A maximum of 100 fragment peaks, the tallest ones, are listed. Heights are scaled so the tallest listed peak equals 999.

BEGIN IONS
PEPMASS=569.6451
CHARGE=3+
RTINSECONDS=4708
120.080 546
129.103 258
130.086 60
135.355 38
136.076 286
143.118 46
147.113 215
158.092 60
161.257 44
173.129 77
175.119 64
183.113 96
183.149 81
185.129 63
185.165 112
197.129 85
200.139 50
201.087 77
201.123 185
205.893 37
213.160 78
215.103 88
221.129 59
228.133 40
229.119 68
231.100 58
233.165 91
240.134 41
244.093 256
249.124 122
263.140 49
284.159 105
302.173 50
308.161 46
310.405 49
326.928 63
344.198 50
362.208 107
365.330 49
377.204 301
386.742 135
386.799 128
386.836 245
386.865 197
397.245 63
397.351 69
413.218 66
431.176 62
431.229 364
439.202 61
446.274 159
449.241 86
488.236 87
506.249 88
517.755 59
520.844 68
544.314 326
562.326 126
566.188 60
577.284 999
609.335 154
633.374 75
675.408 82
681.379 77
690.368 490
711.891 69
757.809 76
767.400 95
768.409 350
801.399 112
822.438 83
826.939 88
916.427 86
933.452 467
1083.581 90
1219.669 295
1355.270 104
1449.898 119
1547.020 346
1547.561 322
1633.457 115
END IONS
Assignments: 147.113 y1+ +K | 377.204 y3+ +TE | 506.249 y4+ +E | 577.284 y5+ +A | 690.368 y6+ +I | 933.452 y8+ +DQ | 201.123 b2+ +IS | 562.326 b5+ +LTF | 675.408 b6+ +I | 129.103 y1-H2O+ | 130.086 y1-NH3+ | 488.236 y4-H2O+ | 801.399 y7-NH3+ | 916.427 y8-NH3+ | 183.113 b2-H2O+ | 397.245 b4-H2O+ | 544.314 b5-H2O+ | 173.129 a2+ | 284.159 internal-SLT-H2O | 302.173 internal-SLT | 344.198 internal-LTF-H2O | 362.208 internal-LTF | 431.176 internal-AETE | 449.241 internal-SLTF | 120.080 immonium F
Interpretation: ISLTFIVDQIAETEK - confident, 99%
Modified residues: none
Formula: C77H127N17O26
Share of listed intensity explained: 45%
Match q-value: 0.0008
Protein match: Glyoxalase family protein (FUT82_05250, A0A0B7GVR9)
Residues: 68-82
Precursor neutral mass: 1705.913 Da

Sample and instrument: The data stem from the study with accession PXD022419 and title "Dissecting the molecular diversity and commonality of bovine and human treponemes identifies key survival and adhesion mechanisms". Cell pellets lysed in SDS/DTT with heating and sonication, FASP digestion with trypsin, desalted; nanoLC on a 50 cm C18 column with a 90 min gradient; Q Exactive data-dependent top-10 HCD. Conditions of this sample: organism: Treponema phagedenis; material: cell pellet. The peptides result from digestion with trypsin. Instrument: Q Exactive.